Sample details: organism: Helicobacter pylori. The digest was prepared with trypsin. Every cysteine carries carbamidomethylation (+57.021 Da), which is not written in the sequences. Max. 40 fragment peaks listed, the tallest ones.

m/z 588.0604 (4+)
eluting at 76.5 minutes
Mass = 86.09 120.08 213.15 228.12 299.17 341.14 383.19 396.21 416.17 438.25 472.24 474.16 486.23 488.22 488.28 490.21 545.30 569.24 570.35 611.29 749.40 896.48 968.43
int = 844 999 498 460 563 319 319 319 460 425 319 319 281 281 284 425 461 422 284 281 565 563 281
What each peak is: 488.28 [y(4)] | 545.30 [y(5) +G] | 749.40 [y(7) +GF] | 299.17 [b(4)] | 968.43 [b(10)-H2O] | 120.08 [imm(F)]
Match: GVAANLEEDSVGVIVFGFGNNIK
Reliability: low
Observed mass: 2348.212 Da